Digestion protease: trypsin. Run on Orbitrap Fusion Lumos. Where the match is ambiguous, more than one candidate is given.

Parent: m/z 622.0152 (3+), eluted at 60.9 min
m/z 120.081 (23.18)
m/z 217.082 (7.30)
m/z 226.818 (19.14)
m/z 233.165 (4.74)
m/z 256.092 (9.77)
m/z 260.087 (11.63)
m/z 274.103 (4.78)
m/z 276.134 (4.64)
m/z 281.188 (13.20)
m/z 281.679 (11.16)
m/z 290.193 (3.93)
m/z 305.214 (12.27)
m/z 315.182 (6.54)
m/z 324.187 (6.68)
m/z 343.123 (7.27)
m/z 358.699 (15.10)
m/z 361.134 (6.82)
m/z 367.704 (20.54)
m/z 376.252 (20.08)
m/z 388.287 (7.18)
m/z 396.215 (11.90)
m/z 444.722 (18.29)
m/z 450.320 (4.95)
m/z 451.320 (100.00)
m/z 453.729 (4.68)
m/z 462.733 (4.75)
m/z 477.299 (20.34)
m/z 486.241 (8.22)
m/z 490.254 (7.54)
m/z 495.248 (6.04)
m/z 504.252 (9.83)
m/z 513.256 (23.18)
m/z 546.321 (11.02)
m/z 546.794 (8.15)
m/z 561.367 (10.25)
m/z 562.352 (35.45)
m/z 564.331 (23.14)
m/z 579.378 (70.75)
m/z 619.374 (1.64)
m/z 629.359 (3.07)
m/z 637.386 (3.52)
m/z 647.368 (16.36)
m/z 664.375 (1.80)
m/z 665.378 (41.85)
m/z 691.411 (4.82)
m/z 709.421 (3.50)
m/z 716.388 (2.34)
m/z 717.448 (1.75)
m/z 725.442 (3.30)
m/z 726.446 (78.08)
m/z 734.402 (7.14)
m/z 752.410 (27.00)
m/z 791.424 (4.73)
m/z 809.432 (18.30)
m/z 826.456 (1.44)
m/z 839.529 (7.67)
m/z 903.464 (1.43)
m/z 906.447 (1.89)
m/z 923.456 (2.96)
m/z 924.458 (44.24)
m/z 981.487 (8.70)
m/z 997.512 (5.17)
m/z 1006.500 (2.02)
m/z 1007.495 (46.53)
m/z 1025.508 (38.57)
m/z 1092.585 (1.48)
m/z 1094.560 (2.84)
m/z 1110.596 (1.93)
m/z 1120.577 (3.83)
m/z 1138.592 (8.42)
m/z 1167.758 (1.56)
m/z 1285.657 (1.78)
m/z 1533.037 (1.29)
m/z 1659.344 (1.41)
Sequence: (+304.21)-ATSTSGDTLFQK(+304.21)
Confidence: 0.99
Also possible: none found
Modified residues: a TMTpro tag on the N-terminus and a TMTpro tag on K12 | Elemental formula: C69[13C]14H136N16[15N]4O27 | Precursor error: +0.2 ppm | Backbone bonds with an ion: 11 of 11 | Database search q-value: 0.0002
Assignments: 120.081 (imm F) | 217.082 (DT internal) | 256.092 (GDT-H2O internal) | 260.087 (SGD internal) | 274.103 (GDT internal) | 276.134 (FQ internal) | 281.679 (y2-NH3^2) | 290.193 (y2^2) | 305.214 (cleaved tag) | 361.134 (TSGD internal) | 376.252 (b1) | 451.320 (y1) | 477.299 (b2) | 546.321 (b3-H2O) | 561.367 (y2-H2O) | 562.352 (y2-NH3) | 564.331 (b3) | 579.378 (y2) | 637.386 (a4) | 647.368 (b4-H2O) | 665.378 (b4) | 709.421 (y3-NH3) | 726.446 (y3) | 734.402 (b5-H2O) | 752.410 (b5) | 791.424 (b6-H2O) | 809.432 (b6) | 839.529 (y4) | 906.447 (b7-H2O) | 924.458 (b7) | 997.512 (a8) | 1007.495 (b8-H2O) | 1025.508 (b8) | 1110.596 (a9) | 1120.577 (b9-H2O) | 1138.592 (b9) | 1285.657 (b10)